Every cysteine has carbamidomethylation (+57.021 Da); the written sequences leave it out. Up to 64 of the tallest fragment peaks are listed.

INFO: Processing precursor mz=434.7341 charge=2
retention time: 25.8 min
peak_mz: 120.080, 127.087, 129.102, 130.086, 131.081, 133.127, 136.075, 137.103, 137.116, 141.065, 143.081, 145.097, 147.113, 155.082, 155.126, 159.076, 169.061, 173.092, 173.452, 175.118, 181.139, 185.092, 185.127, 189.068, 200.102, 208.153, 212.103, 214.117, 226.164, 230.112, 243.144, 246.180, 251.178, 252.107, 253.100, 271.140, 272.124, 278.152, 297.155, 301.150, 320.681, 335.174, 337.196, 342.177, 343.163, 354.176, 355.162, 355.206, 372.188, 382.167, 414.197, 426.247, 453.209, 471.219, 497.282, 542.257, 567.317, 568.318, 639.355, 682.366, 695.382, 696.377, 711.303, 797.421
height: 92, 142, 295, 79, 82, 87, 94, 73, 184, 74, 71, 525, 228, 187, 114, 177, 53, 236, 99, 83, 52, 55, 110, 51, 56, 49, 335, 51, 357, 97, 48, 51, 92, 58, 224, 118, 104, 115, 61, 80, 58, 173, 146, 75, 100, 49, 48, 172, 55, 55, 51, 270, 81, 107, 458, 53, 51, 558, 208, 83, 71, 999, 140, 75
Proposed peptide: ATGAAAAEAK(+8) 99%
Mods: a heavy SILAC label on K10 | Calculated monoisotopic mass: 867.4541 Da | Precursor mass error: -0.6 ppm | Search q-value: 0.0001 | Protein: ATP-binding cassette sub-family F member 1 (ABCF1, Q8NE71) | Residues: 421-430 | Protein's organism: Homo sapiens
Fragment assignments:
* 131.081 = internal-TG-CO
* 137.116 = y1-H2O
* 141.065 = internal-TG-H2O
* 143.081 = internal-AA
* 145.097 = a2
* 155.082 = b2-H2O
* 155.126 = y1
* 159.076 = internal-TG
* 173.092 = b2
* 200.102 = internal-GAA
* 208.153 = y2-H2O
* 212.103 = b3-H2O
* 214.117 = internal-AAA
* 226.164 = y2
* 230.112 = b3
* 271.140 = internal-GAAA
* 272.124 = internal-AAE
* 301.150 = b4
* 337.196 = y3-H2O
* 343.163 = internal-AAAE
* 354.176 = b5-H2O
* 355.206 = y3
* 372.188 = b5
* 426.247 = y4
* 497.282 = y5
* 568.318 = y6
* 639.355 = y7
* 696.377 = y8
* 797.421 = y9

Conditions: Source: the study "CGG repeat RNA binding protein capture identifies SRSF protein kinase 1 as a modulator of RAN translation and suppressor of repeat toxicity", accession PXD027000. Taxonomy: Homo sapiens. Experimental condition: strain: HEK293T; material: cells; extract: FLAG pull-down of PP7-tagged RNA. Cleaved with trypsin. MS instrument: Orbitrap Fusion | fragmentation: HCD.